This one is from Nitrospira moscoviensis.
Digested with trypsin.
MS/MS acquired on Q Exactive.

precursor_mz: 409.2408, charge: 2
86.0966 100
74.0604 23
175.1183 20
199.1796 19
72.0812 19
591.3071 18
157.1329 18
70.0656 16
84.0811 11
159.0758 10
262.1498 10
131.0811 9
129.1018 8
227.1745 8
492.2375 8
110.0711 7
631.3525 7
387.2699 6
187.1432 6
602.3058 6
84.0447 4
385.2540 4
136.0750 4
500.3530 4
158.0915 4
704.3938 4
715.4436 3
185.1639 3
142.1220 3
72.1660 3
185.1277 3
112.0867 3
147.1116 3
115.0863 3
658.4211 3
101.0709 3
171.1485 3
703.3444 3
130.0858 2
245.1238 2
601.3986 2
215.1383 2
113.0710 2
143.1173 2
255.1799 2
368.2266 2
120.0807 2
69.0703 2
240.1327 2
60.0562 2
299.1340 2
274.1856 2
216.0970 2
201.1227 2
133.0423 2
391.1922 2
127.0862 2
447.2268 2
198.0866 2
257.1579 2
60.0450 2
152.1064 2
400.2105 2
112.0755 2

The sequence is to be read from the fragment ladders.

The neutral mass of the precursor (m/z 409.2408, 2+) is 816.467 Da.

y ladder from the C-terminus, baseline water + proton = 19.018:
y1 175.1183: +156.1005 = R
y2 262.1498: +87.0315 = S
y3 391.1922: +129.0424 = E
y4 492.2375: +101.0453 = T
y5 591.3071: +99.0696 = V
y6 704.3938: +113.0867 = L/I
Last y ion to whole peptide (MH+): 113.08 = L/I

For the matched peptide, ILVTESR, the calculated mass is 816.471 Da. The mass differences alone cannot distinguish L from I.

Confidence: almost certain, 99%
Annotated peaks: 175.1183 = y1; 262.1498 = y2; 391.1922 = y3; 492.2375 = y4; 591.3071 = y5; 704.3938 = y6; 227.1745 = b2; 158.0915 = y1-NH3; 245.1238 = y2-NH3; 199.1796 = a2; 201.1227 = int. VT; 60.0450 = imm. S; 72.0812 = imm. V; 74.0604 = imm. T; 84.0447 = imm. E-H2O; 86.0966 = imm. L/I; 112.0867 = imm. R-NH3